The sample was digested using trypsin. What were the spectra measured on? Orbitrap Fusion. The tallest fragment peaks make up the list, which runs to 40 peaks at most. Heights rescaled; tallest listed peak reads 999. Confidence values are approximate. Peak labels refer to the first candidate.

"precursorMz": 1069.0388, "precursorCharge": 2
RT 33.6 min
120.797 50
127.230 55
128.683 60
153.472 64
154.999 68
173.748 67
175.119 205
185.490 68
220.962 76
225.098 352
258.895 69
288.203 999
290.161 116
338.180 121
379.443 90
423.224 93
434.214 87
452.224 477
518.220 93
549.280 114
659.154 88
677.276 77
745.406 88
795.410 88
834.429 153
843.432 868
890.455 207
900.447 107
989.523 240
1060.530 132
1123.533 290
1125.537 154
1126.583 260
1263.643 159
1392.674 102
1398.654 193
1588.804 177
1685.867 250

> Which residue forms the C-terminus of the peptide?
R, arginine.

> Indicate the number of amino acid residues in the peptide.
Length: 18 residues.

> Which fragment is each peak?
175.119,y1 +R
288.203,y2 +I
890.455,y7
989.523,y8 +V
1126.583,y9 +H
1263.643,y10 +H
1392.674,y11 +E
1588.804,y13 +PV
1685.867,y14 +P
843.432,y14++
900.447,y15++ +N
225.098,b2 +HS
338.180,b3 +L
452.224,b4 +N
549.280,b5 +P
745.406,b7 +PV
834.429,y14-H2O++
434.214,b4-H2O
1060.530,prec-NH3++
423.224,internal PPVE

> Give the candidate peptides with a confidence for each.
{"HSLNPPVEHHVGWIMDIR": 0.99}

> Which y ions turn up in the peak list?
y1, y2, y7, y8, y9, y10, y11, y13, y14 and y15.

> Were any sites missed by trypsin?
It has none.

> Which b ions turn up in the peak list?
b2, b3, b4, b5 and b7.

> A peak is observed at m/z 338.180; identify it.
m/z: 338.180 | Ion: b3 | Description: the first 3 residues (HSL), charge 1+